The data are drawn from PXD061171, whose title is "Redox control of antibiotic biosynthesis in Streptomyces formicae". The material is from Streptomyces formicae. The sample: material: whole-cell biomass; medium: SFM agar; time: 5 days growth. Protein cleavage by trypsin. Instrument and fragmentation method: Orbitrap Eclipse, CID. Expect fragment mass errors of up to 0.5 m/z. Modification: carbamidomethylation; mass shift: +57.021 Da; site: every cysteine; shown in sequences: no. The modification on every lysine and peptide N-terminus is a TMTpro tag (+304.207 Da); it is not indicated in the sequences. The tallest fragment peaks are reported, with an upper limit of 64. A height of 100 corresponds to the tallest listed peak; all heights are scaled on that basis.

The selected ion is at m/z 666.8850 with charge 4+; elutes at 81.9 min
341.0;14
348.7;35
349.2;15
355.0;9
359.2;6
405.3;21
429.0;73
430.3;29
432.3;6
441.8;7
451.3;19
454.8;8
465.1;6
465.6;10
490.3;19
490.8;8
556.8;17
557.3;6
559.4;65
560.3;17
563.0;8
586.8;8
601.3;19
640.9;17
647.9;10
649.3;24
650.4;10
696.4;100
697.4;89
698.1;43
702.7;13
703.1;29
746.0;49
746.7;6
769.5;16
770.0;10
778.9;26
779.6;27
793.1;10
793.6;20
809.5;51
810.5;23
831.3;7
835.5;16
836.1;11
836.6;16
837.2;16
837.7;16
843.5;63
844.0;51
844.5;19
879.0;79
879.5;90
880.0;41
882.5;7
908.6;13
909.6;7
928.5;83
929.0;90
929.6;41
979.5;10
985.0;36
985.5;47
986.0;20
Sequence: VVIERPNPIAYEAVIHEAALR [very high]
Elemental formula: C115[13C]7H199N31[15N]2O33 | Calculated mass: 2663.5084 Da | Intensity explained: 43% | Bonds covered: 10 of 20 | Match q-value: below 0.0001 | From protein: Putative DNA-binding protein (KY5_4161c, A0A291QBU7) | Protein positions: 158-178 | Taxon: Streptomyces formicae | Measured neutral mass: 2663.511 Da | Order not fixed by the main ion series: V1-R5, P6-N7, P8-Y11, A19-R21
Fragment ions: y3 (359.2) | y7 2+ (405.3) | y4 (430.3) | b5 2+ (451.3) | y8 2+ (454.8) | y9 2+ (490.3) | b7 2+ (557.3) | y5 (559.4) | y5 13C (560.3) | y6 (696.4) | b17 3+ (746.0) | b11 2+ (778.9) | y7 (809.5) | y7 13C (810.5) | b12 2+ (843.5) | b13 2+ (879.5) | y16 2+ (882.5) | y8 (908.6) | y8 13C (909.6) | b14 2+ (929.0) | y9 (979.5) | b15 2+ (985.5)